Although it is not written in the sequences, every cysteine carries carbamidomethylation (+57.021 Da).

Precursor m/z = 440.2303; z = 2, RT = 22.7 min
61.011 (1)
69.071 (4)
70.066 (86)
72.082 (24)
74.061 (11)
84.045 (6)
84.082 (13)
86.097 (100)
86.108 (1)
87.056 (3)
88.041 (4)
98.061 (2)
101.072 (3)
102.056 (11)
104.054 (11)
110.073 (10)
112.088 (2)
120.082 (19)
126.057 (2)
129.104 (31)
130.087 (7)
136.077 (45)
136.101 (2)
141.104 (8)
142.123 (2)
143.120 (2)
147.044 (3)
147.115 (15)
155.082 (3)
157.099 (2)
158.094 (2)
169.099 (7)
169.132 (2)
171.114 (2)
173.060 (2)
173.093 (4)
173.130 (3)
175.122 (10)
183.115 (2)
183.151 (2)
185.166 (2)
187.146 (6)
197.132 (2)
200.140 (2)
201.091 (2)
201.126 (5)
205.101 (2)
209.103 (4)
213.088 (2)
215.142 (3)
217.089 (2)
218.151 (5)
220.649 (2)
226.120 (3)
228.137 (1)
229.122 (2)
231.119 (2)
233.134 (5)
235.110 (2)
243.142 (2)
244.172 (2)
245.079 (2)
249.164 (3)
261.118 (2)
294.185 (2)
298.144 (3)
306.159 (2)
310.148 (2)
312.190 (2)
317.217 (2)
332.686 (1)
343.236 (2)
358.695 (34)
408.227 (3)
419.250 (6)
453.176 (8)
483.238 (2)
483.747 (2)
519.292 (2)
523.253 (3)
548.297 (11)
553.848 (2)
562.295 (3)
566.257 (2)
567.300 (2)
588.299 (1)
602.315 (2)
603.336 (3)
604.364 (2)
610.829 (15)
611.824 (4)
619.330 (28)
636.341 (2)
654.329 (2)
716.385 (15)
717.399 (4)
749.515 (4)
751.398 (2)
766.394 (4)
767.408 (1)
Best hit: YPAELMR - 99%
Modifications: none | Molecular formula: C39H62N10O11S | Calculated monoisotopic mass: 878.4320 Da | Error: +15.9 ppm | Species: Homo sapiens | Precursor neutral mass: 878.446 Da | Order taken from the database: none
Marked peaks: 70.066 P immonium, 84.045 E-H2O immonium, 86.097 L/I immonium, 102.056 E immonium, 104.054 M immonium, 112.088 R-NH3 immonium, 136.077 Y immonium, 141.104 int. PA-CO, 158.094 y1-NH3+, 169.099 int. PA, 173.093 int. AE-CO, 175.122 y1+, 201.091 int. AE, 233.134 a2+, 261.118 b2+, 298.144 int. PAE, 306.159 y2+, 358.695 y6++, 419.250 y3+, 548.297 y4+, 602.315 y5-NH3+, 619.330 y5+, 716.385 y6+

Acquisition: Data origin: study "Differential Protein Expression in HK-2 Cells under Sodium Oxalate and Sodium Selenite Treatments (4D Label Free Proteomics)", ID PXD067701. The material is from Homo sapiens. Conditions of this sample: strain: HK-2; material: cells; treatment: sodium oxalate. Protease: trypsin. Recorded with HCD fragmentation (instrument: Q Exactive).